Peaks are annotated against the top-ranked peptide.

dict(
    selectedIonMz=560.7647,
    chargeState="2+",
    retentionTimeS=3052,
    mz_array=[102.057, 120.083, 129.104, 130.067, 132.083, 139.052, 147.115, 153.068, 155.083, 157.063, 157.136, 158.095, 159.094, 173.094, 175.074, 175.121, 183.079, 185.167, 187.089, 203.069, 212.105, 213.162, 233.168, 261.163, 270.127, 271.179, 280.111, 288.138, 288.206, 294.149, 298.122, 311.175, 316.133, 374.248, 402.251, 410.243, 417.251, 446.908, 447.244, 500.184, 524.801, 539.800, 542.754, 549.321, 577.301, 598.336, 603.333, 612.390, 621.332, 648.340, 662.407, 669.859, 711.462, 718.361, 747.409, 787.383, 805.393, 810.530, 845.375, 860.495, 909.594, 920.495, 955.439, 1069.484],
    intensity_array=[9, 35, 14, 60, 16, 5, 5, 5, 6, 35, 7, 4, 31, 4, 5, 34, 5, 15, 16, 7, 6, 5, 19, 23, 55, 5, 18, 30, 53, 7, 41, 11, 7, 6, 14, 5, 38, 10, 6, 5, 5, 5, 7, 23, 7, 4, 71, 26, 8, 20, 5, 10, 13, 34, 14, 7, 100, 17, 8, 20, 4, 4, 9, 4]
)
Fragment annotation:
- 102.057: a1
- 158.095: y1-17
- 159.094: immonium W
- 175.074: internal SD-28
- 175.121: y1
- 203.069: internal SD
- 271.179: y2-17
- 288.138: a2
- 288.206: y2
- 298.122: b2-18
- 316.133: b2
- 417.251: y3
- 500.184: b4-18
- 603.333: y4
- 718.361: y5
- 787.383: y6-18
- 805.393: y6
Putative peptide: EWSDWELR
Confidence in the match: almost certain
Other candidates: n/a
Modified residues: none
Theoretical neutral mass: 1119.4985 Da
Bonds covered: 6 of 7
Order not shown by the fragments: E1-W2
Probable second peptide in the scan: NPVVVPILNR, charge 2, m/z 560.85; its peaks: b2 212.105, b3 311.175, y3 402.251, b4 410.243, y5 612.390, y6 711.462, y7 810.530, y8 909.594

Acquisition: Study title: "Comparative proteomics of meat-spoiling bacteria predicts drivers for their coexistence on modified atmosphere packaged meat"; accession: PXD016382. The sample: material: bacterial cells; medium: meat simulation medium; time: exponential growth phase. Proteins were cut into peptides with trypsin. The mass spectrometer used was Q Exactive HF-X, with HCD as the fragmentation method.